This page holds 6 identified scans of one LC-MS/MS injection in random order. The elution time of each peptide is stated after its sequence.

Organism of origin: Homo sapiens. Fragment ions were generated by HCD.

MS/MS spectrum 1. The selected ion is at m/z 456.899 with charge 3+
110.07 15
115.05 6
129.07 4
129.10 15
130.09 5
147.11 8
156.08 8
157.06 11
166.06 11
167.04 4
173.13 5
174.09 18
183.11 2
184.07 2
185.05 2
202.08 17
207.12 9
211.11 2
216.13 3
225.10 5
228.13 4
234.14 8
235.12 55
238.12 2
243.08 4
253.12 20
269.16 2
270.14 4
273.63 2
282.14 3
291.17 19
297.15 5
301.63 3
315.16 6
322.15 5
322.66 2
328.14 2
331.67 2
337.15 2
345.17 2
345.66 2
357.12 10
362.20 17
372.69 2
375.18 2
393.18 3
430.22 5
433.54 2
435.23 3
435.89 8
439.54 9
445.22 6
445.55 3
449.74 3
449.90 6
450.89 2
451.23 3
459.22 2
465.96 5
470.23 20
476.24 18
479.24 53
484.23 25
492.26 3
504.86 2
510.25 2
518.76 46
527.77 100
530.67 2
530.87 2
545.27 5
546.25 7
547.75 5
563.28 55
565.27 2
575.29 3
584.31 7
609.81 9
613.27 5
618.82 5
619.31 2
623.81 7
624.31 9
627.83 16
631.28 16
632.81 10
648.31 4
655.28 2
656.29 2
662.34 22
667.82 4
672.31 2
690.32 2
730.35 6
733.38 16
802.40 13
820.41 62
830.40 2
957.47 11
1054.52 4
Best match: NSLPHSAVSNAGSK
Match confidence: high, 99%
Peak labels:
527.77,y11++
820.41,y9+
235.12,internal PH
563.28,y6+
479.24,y10++
518.76,y11-H2O++
662.34,y7+
470.23,y10-H2O++
291.17,y3+
476.24,y5+
174.09,a2+
202.08,b2+
362.20,y4+
733.38,y8+
627.83,y13++
129.10,y1-H2O+
110.07,H immonium
802.40,y9-H2O+
957.47,y10+
207.12,internal PH-CO
147.11,y1+
234.14,y2+
546.25,y6-NH3+
584.31,y12++
315.16,b3+
130.09,y1-NH3+
297.15,b3-H2O+
225.10,internal HS
618.82,y13-H2O++
545.27,y6-H2O+
322.15,internal PHS
1054.52,y11+
129.07,internal AG
492.26,internal PHSAV
282.14,y6++
393.18,internal PHSA
216.13,y2-H2O+
435.23,internal SLPH
451.23,precursor-NH3+++
459.22,y5-NH3+
450.89,precursor-H2O+++
184.07,b2-H2O+
345.66,b7-NH3++
185.05,b2-NH3+
690.32,b7-NH3+
619.31,y13-NH3++
345.17,y4-NH3+
273.63,y6-NH3++
Elution time: 22.8 minutes

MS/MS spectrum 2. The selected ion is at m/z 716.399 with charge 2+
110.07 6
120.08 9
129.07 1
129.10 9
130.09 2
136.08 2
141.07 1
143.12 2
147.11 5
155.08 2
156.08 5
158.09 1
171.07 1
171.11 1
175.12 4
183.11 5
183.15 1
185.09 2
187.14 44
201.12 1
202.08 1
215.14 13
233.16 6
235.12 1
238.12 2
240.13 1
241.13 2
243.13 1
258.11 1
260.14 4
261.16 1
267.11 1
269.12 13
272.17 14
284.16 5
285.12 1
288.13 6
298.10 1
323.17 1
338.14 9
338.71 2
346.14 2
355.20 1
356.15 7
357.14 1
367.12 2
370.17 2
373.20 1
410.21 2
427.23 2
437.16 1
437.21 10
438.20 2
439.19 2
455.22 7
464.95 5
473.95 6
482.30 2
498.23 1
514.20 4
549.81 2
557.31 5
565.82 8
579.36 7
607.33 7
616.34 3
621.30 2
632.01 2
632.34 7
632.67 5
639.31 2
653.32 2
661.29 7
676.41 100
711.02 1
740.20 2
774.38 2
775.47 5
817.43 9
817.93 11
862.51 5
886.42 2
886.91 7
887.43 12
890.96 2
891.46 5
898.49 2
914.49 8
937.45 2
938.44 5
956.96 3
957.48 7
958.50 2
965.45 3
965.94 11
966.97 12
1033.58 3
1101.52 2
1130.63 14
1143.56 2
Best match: VTTPGNSVPPPLPR
Match confidence: high, 99%
Peak labels:
676.41,y6+
272.17,y2+
1130.63,y11+
269.12,internal PGN
565.82,y11++
579.36,y5+
455.22,internal PGNSV
356.15,internal PGNS
607.33,y12-H2O++
183.11,b2-H2O+
775.47,y7+
862.51,y8+
557.31,y11-NH3++
284.16,b3-H2O+
175.12,y1+
1033.58,y10+
616.34,y12++
370.17,internal TPGN
482.30,y4+
639.31,b7-H2O+
201.12,b2+
158.09,y1-NH3+
Elution time: 37.0 minutes

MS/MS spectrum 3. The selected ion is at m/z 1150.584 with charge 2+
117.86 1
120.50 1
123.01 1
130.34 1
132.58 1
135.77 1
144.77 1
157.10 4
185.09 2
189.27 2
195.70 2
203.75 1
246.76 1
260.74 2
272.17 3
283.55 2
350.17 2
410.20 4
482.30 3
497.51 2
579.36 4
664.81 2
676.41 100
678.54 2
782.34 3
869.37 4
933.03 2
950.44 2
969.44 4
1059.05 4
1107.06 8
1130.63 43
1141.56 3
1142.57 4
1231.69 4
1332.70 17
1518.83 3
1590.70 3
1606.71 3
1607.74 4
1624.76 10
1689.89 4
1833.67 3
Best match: SPPAGSNGNSVTTPGNSVPPPLPR
Match confidence: high, 99%
Peak labels:
676.41,y6+
1130.63,y11+
1332.70,y13+
1624.76,b18+
1107.06,y23++
1231.69,y12+
1607.74,b18-NH3+
579.36,y5+
157.10,a2+
1689.89,y17+
869.37,b10+
410.20,b5+
1518.83,y15+
782.34,b9+
272.17,y2+
1141.56,precursor-H2O++
482.30,y4+
950.44,b11-H2O+
185.09,b2+
Elution time: 36.9 minutes

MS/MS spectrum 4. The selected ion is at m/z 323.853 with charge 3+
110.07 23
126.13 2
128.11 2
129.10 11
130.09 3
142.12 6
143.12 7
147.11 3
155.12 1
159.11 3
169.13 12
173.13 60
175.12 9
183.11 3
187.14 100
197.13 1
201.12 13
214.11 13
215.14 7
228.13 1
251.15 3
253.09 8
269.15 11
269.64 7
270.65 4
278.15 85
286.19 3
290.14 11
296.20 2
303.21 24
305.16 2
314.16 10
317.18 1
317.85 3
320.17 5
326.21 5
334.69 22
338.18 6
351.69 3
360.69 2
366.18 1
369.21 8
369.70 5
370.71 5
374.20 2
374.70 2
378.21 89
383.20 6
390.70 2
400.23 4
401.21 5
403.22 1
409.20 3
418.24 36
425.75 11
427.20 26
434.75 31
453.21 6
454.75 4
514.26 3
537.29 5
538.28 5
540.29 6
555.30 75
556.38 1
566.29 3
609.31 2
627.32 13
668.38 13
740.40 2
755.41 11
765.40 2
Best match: TLSLHDRK
Match confidence: high, 99%
Peak labels:
187.14,a2+
378.21,y6++
278.15,y4++
555.30,y4+
173.13,internal LS-CO
418.24,y3+
434.75,y7++
303.21,y2+
110.07,H immonium
334.69,y5++
201.12,internal LS
668.38,y5+
755.41,y6+
269.15,y4-H2O++
129.10,y1-H2O+
425.75,y7-H2O++
253.09,internal HD
369.21,y6-H2O++
269.64,y4-NH3++
215.14,b2+
338.18,internal SLH
453.21,internal SLHD
537.29,y4-H2O+
320.17,internal SLH-H2O
369.70,y6-NH3++
401.21,y3-NH3+
400.23,y3-H2O+
147.11,y1+
251.15,internal LH
317.85,precursor-H2O+++
130.09,y1-NH3+
409.20,internal HDR
183.11,internal LS-H2O
286.19,y2-NH3+
197.13,b2-H2O+
403.22,b7-H2O++
Elution time: 30.3 minutes

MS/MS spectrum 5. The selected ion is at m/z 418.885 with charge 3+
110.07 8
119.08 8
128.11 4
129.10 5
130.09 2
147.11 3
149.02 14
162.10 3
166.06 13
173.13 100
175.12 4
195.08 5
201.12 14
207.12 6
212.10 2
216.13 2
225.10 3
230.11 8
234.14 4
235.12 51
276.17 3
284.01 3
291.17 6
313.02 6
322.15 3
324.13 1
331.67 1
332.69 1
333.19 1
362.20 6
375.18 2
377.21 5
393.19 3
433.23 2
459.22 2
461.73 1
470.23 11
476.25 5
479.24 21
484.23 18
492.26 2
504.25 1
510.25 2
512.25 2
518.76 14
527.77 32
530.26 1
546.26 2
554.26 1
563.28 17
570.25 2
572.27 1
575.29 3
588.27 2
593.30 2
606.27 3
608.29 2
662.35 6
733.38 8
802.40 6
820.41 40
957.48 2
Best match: SLPHSAVSNAGSK
Match confidence: high, 99%
Peak labels:
173.13,a2+
235.12,internal PH
820.41,y9+
527.77,y11++
479.24,y10++
563.28,y6+
201.12,b2+
518.76,y11-H2O++
470.23,y10-H2O++
110.07,H immonium
230.11,y5-NH3++
733.38,y8+
207.12,internal PH-CO
291.17,y3+
662.35,y7+
802.40,y9-H2O+
362.20,y4+
476.25,y5+
129.10,y1-H2O+
234.14,y2+
393.19,internal PHSA
575.29,b6-H2O+
147.11,y1+
322.15,internal PHS
225.10,internal HS
492.26,internal PHSAV
593.30,b6+
957.48,y10+
130.09,y1-NH3+
459.22,y5-NH3+
216.13,y2-H2O+
504.25,b5-H2O+
Elution time: 22.1 minutes

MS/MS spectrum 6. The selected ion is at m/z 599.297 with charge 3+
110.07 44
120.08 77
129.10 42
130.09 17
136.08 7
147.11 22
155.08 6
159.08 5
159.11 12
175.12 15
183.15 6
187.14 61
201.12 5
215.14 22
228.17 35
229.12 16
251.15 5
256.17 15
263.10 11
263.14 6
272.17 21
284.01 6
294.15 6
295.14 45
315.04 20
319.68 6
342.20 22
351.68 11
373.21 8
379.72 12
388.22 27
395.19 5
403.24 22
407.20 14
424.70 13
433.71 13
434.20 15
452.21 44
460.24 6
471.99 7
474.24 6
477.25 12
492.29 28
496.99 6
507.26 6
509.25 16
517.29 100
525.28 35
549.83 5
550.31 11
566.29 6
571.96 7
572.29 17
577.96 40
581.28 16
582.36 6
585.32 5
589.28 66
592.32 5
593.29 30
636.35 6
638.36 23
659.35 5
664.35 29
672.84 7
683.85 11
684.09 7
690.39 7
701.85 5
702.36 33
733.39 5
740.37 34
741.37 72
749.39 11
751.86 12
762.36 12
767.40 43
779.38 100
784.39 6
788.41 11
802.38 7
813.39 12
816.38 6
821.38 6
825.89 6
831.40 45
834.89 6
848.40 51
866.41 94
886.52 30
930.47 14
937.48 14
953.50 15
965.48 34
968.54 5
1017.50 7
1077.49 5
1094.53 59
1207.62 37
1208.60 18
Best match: RVFNFDSVELHGTM(ox)K
Match confidence: high, 99%
Peak labels:
517.29,b4+
779.38,b6+
866.41,b7+
120.08,b2-NH3++
589.28,y5+
1094.53,b9+
848.40,b7-H2O+
295.14,y5++
831.40,y7+
452.21,y4+
110.07,H immonium
767.40,y7-CH4SO+
129.10,y1-H2O+
577.96,precursor-CH4SO+++
525.28,y5-CH4SO+
965.48,b8+
702.36,y6+
593.29,precursor-H2O+++
664.35,b5+
388.22,y4-CH4SO+
638.36,y6-CH4SO+
147.11,y1+
403.24,b3+
342.20,internal VEL
130.09,y1-NH3+
509.25,y9++
229.12,internal VE
953.50,y9-CH4SO+
256.17,b2+
434.20,y4-H2O+
930.47,y8+
937.48,a8+
407.20,y7-H2O++
424.70,b7-H2O++
433.71,b7++
813.39,y7-H2O+
751.86,b13++
477.25,y9-CH4SO++
762.36,b6-NH3+
263.10,internal FD
351.68,y6++
1017.50,y9+
672.84,b11++
474.24,b8-H2O++
816.38,b14-H2O++
294.15,y2+
263.14,y5-CH4SO++
319.68,y6-CH4SO++
395.19,y3+
251.15,internal LH
201.12,internal VE-CO
159.08,internal GT
1077.49,b9-NH3+
Elution time: 40.4 minutes